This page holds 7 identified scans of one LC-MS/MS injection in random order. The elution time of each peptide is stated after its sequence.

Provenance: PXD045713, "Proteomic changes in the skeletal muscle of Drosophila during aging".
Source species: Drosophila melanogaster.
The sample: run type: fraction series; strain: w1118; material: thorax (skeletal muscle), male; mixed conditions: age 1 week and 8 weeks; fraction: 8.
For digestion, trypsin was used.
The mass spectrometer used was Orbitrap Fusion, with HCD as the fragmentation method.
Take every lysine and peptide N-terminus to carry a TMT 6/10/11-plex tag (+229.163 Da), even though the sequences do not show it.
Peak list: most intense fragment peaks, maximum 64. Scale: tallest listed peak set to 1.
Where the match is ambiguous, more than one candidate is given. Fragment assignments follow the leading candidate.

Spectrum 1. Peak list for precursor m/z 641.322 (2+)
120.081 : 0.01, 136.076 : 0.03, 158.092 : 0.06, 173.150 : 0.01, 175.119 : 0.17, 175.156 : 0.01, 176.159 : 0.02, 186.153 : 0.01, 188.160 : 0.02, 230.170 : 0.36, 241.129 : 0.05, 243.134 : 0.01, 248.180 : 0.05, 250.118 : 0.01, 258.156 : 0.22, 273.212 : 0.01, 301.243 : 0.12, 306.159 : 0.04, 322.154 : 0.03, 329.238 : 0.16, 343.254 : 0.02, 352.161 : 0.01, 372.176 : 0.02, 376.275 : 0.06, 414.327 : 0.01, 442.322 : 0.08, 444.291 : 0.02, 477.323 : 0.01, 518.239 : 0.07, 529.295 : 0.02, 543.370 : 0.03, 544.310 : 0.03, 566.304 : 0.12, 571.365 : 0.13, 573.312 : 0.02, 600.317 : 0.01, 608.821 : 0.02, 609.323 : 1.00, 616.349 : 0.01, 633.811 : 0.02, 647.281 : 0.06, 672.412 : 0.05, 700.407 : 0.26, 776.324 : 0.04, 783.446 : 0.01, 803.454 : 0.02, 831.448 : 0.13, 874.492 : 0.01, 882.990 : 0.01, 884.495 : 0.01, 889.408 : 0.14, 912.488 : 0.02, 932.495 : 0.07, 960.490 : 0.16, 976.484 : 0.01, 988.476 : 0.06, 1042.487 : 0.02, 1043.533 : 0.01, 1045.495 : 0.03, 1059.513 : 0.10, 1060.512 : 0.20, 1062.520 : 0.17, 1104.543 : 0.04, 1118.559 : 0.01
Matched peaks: 609.323 p-CH4SO++, 230.170 intact tag, 700.407 b4, 258.156 y2-CH4SO, 175.119 y1, 960.490 b6, 329.238 b1, 889.408 y7-CH4SO, 571.365 b3, 831.448 b5, 301.243 a1, 442.322 b2, 932.495 a6, 518.239 y4-CH4SO, 647.281 y5-CH4SO, 158.092 y1-NH3, 672.412 a4, 776.324 y6-CH4SO, 543.370 a3, 322.154 y2, 803.454 a5, 372.176 int LEE, 414.327 a2, 1043.533 b7-CH4SO
Proposed peptides:
1. VLEEMEM[Oxidation]R, high
2. VLEEM[Oxidation]EMR, very low
Localization is not certain.
Recorded at 51.5 min

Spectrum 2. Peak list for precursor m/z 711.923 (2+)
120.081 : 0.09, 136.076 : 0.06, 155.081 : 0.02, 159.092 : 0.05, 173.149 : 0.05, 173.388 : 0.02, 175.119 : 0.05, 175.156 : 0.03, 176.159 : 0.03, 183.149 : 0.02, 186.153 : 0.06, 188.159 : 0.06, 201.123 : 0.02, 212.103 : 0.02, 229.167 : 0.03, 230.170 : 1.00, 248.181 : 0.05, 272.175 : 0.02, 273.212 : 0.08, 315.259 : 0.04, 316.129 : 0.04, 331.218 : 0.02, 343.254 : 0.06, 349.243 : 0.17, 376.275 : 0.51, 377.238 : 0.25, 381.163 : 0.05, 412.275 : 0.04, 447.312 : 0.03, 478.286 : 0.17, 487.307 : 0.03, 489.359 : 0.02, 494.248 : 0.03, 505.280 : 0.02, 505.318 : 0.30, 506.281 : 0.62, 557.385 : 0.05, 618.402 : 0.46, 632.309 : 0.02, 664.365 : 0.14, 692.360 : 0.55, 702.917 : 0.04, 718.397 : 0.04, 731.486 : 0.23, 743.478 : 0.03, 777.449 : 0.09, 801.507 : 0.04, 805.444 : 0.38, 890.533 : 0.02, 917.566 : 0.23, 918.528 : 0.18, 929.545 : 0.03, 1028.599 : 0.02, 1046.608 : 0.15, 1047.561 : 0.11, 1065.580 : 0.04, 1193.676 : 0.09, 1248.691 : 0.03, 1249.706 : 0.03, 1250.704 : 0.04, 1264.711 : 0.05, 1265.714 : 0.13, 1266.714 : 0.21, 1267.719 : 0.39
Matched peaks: 230.170 intact tag, 506.281 b2, 692.360 b3, 376.275 y1, 618.402 y3, 805.444 b4, 505.318 y2, 377.238 b1, 917.566 y5, 731.486 y4, 918.528 b5, 349.243 a1, 478.286 a2, 1046.608 y6, 664.365 a3, 1047.561 b6, 777.449 a4, 120.081 imm. F, 159.092 imm. W, 316.129 int EW, 702.917 p-H2O++, 487.307 y2-H2O, 1028.599 y6-H2O, 890.533 a5
Proposed peptides:
1. FEWILEK, very high
Recorded at 116.4 min

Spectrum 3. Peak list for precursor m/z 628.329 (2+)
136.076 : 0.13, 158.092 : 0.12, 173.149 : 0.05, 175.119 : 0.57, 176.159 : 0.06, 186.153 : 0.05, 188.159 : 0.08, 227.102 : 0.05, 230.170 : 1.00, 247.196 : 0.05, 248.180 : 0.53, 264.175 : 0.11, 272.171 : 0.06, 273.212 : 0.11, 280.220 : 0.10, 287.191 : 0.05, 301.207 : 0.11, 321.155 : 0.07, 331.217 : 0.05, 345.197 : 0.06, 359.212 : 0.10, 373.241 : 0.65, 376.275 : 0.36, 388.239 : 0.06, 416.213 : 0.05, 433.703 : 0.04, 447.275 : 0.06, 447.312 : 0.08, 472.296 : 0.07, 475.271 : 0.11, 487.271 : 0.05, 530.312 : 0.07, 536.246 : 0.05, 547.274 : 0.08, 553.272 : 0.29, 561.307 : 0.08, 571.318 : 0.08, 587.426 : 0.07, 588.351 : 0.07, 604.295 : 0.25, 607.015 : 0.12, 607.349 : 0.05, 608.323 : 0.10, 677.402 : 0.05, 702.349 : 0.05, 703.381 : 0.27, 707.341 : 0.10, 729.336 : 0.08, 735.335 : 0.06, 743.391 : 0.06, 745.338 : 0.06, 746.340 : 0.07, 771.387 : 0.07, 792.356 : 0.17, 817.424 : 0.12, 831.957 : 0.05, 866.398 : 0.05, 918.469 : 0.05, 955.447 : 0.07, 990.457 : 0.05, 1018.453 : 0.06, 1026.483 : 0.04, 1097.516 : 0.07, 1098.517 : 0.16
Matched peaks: 230.170 intact tag, 175.119 y1, 553.272 y4, 703.381 b5, 136.076 imm. Y, 817.424 b6, 158.092 y1-NH3, 475.271 b3, 301.207 b1, 273.212 a1, 321.155 y2-NH3, 955.447 y8, 588.351 b4, 447.275 a3, 388.239 b2, 536.246 y4-NH3, 918.469 b7
Proposed peptides:
1. ASSIDNTYR, very high
Recorded at 30.1 min

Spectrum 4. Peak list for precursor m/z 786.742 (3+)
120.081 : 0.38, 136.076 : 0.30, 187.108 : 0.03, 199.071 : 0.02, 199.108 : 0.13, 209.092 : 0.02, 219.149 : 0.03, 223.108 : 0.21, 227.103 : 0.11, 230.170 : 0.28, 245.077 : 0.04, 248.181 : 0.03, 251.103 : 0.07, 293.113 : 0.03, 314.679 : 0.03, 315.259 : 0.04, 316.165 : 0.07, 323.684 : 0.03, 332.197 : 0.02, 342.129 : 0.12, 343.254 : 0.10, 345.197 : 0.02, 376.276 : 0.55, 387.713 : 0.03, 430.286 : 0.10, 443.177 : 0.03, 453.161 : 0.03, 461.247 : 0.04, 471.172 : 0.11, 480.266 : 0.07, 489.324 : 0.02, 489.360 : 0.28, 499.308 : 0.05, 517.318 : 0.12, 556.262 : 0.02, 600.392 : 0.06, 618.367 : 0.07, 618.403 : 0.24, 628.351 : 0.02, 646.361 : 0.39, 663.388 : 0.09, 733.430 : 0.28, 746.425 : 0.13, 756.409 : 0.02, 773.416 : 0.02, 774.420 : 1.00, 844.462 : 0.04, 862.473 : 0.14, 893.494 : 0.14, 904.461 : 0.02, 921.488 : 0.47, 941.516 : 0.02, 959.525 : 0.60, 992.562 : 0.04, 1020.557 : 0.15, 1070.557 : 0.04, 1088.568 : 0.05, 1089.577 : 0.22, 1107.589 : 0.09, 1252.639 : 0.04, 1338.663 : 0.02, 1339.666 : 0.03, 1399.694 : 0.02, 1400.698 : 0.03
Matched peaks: 774.420 b5, 959.525 y6, 376.276 y1, 921.488 b6, 646.361 b4, 120.081 imm. F, 136.076 imm. Y, 489.360 y2, 230.170 intact tag, 733.430 y4, 618.403 y3, 1089.577 b8-H2O, 223.108 int SY-CO, 1020.557 b7, 893.494 a6, 862.473 y5, 746.425 a5, 199.108 int EP-CO, 517.318 b3, 342.129 int PED, 471.172 int EPED, 227.103 int EP, 343.254 b1, 430.286 b2, 1107.589 b8, 618.367 a4, 480.266 y6++, 251.103 int SY, 600.392 y3-H2O, 1088.568 y7, 499.308 b3-H2O, 844.462 y5-H2O, 315.259 a1, 1252.639 b9-H2O, 245.077 int ED, 1070.557 y7-H2O, 992.562 a7, 293.113 int YE, 1339.666 y9 M+1, 1400.698 b10 M+1, 187.108 int VS, 209.092 int EP-H2O, 756.409 b5-H2O, 1338.663 y9, 628.351 b4-H2O, 1399.694 b10, 489.324 a3, 904.461 b6-NH3, 941.516 y6-H2O
Proposed peptides:
1. LSSEQFVSYEPEDEIK, very high
Recorded at 84.2 min

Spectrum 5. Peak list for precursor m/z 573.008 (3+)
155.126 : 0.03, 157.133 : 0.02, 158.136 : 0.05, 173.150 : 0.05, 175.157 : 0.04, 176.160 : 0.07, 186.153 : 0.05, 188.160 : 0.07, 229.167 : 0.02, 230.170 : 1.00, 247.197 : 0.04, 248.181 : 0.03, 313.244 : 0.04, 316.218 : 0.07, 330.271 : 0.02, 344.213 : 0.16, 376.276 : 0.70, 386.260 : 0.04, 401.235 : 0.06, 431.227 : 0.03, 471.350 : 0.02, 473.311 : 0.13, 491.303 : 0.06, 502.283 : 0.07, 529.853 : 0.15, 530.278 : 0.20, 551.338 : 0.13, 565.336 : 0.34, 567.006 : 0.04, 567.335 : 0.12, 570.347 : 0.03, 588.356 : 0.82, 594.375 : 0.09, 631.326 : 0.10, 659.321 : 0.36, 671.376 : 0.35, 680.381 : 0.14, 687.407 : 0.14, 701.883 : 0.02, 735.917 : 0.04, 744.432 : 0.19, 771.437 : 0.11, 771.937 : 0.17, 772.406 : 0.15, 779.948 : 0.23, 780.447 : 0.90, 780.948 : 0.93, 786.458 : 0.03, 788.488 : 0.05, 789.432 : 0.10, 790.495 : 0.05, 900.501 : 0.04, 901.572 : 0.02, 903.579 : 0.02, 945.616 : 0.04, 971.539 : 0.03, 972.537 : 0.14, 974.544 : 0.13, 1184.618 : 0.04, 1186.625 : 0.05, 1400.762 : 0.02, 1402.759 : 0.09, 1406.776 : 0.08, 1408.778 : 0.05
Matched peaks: 230.170 intact tag, 588.356 y3, 376.276 y1, 659.321 b4, 671.376 b8++, 565.336 b6++, 530.278 b3, 344.213 b1, 772.406 b5, 529.853 y5++, 687.407 y8++, 473.311 y4++, 567.335 p-NH3+++, 631.326 a4, 594.375 y6++, 316.218 a1, 502.283 a3, 491.303 y2, 401.235 b2, 567.006 p-H2O+++, 945.616 y4, 570.347 y3-H2O, 471.350 int IK
Proposed peptides:
1. NGEEIKPDK, very high
Recorded at 32.9 min

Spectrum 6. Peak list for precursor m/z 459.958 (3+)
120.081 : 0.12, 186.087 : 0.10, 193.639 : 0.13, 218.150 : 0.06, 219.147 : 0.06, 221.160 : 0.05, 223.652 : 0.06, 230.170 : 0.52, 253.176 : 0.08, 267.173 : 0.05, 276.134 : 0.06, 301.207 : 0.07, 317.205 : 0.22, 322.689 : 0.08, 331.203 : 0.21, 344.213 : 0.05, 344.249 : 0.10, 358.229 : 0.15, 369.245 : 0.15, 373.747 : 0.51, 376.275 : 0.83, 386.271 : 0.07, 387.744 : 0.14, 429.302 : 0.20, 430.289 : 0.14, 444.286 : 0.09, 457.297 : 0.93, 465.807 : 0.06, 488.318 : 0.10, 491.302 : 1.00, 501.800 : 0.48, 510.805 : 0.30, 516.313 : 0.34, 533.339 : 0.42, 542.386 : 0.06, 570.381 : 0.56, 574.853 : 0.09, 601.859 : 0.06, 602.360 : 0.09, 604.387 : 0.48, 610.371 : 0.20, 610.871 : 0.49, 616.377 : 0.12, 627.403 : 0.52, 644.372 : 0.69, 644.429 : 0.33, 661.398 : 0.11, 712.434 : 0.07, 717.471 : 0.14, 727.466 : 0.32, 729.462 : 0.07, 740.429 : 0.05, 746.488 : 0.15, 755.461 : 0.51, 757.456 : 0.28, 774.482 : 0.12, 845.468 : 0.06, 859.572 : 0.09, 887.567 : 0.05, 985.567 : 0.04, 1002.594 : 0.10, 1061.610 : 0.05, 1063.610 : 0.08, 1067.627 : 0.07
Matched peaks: 491.302 y2, 376.275 y1, 644.372 b3-NH3, 230.170 intact tag, 501.800 b6++, 604.387 y3, 533.339 b2, 516.313 b2-NH3, 757.456 b4-NH3, 331.203 b3++, 746.488 a4, 717.471 y4, 387.744 b4++, 193.639 b1++, 120.081 imm. F, 774.482 b4, 661.398 b3, 1002.594 b6, 444.286 b5++, 859.572 a5, 322.689 b3-NH3++, 386.271 b1, 276.134 int FQ, 267.173 b2++, 887.567 b5, 985.567 b6-NH3
Proposed peptides:
1. RFQLIDK, very high
Recorded at 57.6 min

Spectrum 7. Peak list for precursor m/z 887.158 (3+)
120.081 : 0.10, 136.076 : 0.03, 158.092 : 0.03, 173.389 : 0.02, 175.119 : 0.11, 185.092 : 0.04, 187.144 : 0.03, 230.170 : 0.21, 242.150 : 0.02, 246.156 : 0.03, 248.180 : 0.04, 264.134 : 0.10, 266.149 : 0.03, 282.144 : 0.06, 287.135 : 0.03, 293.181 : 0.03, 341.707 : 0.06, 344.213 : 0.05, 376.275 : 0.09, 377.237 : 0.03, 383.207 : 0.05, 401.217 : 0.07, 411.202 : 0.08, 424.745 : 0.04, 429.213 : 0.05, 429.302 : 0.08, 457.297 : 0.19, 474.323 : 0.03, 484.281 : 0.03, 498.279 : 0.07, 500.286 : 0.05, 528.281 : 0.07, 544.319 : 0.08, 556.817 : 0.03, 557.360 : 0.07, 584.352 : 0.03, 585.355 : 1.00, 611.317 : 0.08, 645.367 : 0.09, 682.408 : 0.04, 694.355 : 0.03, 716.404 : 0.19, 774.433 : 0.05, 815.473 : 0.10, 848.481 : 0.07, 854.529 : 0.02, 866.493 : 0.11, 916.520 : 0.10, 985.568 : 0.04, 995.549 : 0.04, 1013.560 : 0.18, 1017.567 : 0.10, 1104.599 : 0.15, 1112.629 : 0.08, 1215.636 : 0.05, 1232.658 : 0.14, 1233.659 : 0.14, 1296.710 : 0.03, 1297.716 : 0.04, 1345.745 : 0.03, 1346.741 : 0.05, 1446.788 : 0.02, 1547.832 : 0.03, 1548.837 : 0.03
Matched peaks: 585.355 b4, 230.170 intact tag, 457.297 b3, 716.404 y7, 1013.560 b8, 1104.599 y11, 1233.659 y12 M+1, 1232.658 y12, 175.119 y1, 866.493 b7, 1017.567 y10, 120.081 imm. F, 264.134 int PPS-H2O, 815.473 y8, 916.520 y9, 645.367 y6, 544.319 y5, 429.302 a3, 1112.629 b9, 848.481 b7-H2O, 528.281 int PPSFV, 557.360 a4, 282.144 int PPS, 1215.636 y12-NH3, 344.213 b2, 500.286 y10-H2O++, 429.213 int PPSF, 1346.741 y13 M+1, 1297.716 b11-H2O M+1, 185.092 int PS, 682.408 b5, 985.568 a8, 995.549 b8-H2O, 1345.745 y13, 1296.710 b11-H2O, 287.135 int TGQ, 1548.837 y15 M+1, 246.156 y2, 1547.832 y15, 158.092 y1-NH3, 1446.788 y14, 242.150 int IQ
Proposed peptides:
1. GGIQPPSFVTTIQSTTVATGQLAR, very high
Recorded at 108.6 min